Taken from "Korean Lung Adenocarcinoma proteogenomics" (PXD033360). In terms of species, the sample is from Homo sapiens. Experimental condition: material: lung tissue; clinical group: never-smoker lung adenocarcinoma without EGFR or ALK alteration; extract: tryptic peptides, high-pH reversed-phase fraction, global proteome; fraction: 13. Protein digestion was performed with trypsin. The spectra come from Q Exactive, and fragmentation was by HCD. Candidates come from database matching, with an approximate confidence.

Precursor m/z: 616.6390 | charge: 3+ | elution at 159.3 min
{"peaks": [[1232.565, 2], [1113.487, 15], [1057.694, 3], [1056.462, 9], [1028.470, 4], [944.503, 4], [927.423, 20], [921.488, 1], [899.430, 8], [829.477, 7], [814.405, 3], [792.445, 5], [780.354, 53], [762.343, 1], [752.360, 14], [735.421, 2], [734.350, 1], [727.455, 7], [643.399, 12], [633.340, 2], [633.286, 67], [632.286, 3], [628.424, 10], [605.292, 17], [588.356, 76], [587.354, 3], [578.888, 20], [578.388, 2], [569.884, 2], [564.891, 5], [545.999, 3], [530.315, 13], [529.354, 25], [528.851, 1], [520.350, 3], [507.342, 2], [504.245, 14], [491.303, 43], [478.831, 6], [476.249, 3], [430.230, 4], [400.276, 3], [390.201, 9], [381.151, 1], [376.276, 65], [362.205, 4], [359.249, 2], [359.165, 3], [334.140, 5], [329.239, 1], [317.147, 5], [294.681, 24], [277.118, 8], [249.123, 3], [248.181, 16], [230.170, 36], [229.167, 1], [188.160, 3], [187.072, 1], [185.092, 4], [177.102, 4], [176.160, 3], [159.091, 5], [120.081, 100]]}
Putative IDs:
* (tmt)-C(cam)NEFFEGFPDK(tmt) - 99%
Error: -0.8 ppm
Explained intensity: 76%
Bond coverage: 10 of 10
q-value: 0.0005
From protein: Protein S100-A4 (S100A4, P26447)
Protein positions: 86-96
Organism: Homo sapiens
Residues whose order the peaks leave open: none
Peak annotations: y1 +K(tmt) (376.276), y2 +D (491.303), y3 +P (588.356), y3^2+ (294.681), y4 +F (735.421), y5 +G (792.445), y6 +E (921.488), b1 +(tmt)-C(cam) (390.201), b2 +N (504.245), b3 +E (633.286), b4 +F (780.354), b5 +F (927.423), b6 +E (1056.462), b7 +G (1113.487), y1-17 (359.249), b4-18 (762.343), a1 (362.205), a2 (476.249), a3 (605.292), a4 (752.360), a5 (899.430), a6 (1028.470), int EG (187.072), int EF-28 (249.123), int EF (277.118), int FEG (334.140), Imm-F (120.081), intact tag (230.170)